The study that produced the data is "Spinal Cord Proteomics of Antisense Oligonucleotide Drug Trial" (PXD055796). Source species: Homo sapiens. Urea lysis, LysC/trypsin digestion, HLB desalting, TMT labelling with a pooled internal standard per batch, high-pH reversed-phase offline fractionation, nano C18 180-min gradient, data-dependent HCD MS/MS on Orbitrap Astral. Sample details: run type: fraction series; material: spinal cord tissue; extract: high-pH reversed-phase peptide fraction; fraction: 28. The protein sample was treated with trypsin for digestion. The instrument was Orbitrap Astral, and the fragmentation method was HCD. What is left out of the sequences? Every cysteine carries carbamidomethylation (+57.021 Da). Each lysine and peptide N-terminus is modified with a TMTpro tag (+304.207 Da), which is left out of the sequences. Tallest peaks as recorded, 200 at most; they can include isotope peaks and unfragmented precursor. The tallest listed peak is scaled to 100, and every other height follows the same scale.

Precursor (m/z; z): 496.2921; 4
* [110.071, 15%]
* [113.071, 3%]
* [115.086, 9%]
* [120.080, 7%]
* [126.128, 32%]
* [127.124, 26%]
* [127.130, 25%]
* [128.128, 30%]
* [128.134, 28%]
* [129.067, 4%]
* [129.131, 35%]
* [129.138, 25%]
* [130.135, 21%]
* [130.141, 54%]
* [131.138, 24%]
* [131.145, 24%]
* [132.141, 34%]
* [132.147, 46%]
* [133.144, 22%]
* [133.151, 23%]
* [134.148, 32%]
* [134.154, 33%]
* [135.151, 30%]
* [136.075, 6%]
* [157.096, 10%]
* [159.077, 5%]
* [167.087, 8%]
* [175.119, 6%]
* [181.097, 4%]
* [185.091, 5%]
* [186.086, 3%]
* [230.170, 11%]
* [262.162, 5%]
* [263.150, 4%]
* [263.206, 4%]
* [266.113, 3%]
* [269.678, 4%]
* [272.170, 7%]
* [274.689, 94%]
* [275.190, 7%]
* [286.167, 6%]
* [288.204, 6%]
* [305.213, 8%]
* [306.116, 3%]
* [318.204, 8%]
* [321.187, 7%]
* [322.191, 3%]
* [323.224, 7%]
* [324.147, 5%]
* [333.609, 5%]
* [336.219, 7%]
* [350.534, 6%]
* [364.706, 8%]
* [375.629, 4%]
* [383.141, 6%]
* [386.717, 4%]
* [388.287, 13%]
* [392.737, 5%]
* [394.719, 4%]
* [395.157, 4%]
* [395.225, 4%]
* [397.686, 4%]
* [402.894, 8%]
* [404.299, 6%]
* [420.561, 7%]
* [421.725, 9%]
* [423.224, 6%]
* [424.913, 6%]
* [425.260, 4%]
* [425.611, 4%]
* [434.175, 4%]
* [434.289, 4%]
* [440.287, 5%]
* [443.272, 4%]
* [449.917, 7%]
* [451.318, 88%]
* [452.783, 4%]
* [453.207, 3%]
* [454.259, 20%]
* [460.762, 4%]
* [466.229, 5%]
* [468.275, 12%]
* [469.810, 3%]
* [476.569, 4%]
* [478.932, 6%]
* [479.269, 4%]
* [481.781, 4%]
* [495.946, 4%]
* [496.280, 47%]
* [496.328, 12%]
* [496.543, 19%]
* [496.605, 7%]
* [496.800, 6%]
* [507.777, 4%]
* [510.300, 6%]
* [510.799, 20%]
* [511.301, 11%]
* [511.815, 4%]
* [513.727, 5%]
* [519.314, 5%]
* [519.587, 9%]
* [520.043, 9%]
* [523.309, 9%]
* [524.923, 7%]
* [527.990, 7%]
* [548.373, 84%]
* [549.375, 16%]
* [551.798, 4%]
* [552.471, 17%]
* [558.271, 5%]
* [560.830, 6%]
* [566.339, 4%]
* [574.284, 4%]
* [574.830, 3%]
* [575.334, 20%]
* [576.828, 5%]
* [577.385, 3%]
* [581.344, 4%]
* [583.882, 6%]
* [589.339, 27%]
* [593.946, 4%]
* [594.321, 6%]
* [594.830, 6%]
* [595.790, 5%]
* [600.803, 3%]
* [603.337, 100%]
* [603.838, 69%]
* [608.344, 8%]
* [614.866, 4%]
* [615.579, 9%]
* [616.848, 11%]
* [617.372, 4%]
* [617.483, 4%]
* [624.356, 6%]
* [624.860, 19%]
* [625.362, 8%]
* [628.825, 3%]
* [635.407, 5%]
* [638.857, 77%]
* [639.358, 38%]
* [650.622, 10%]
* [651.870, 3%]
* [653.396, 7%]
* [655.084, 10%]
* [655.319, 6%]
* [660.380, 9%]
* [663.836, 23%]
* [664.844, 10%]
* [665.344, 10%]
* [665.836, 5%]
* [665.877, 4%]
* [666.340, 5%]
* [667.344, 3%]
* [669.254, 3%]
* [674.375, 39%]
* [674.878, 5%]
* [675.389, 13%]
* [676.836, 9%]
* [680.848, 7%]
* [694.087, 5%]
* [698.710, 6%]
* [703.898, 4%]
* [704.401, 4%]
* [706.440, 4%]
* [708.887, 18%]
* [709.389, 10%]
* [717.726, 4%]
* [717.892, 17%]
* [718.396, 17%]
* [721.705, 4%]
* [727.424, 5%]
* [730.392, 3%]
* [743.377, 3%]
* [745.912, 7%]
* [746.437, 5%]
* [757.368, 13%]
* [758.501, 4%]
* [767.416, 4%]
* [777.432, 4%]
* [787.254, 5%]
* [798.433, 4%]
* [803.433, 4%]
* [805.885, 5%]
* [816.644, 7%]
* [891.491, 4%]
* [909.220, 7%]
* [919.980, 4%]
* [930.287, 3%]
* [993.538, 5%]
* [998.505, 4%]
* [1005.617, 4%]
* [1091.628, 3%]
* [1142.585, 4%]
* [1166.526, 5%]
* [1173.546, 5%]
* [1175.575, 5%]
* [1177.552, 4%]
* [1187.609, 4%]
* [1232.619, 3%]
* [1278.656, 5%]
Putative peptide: RPWYIQGAASPK - 99%
Calculated mass: 1981.1395 Da | Protein's organism: Homo sapiens | Order taken from the database: R1-Y4
Peaks accounted for: y1 at 451.32, y2 at 548.37, y2++ at 274.69, y3 at 635.41, y3++ at 318.20, y4 at 706.44, y7++ at 481.78, b4++ at 454.26, b5++ at 510.80, b6++ at 574.83, b7++ at 603.34, b8++ at 638.86, b9++ at 674.38, b10++ at 717.89, y1-NH3 at 434.29, b3-NH3 at 727.42, b7-NH3++ at 594.83, b10-H2O++ at 708.89, int(GA) at 129.07, int(SP-CO) at 157.10, int(AS) at 159.08, int(SP) at 185.09, int(QG) at 186.09, Y immonium at 136.08, cleaved tag at 305.21, reporter at 126.13, reporter at 127.12, reporter at 127.13, reporter at 128.13, reporter at 128.13, reporter at 129.13, reporter at 129.14, reporter at 130.14, reporter at 130.14, reporter at 131.14, reporter at 131.15, reporter at 132.14, reporter at 132.15, reporter at 133.14, reporter at 133.15, reporter at 134.15, reporter at 134.15, reporter at 135.15, y2++ isotope at 275.19, b5++ isotope at 511.30, y2 isotope at 549.38, b7++ isotope at 603.84, b8++ isotope at 639.36, b9++ isotope at 674.88, b10-H2O++ isotope at 709.39, b10++ isotope at 718.40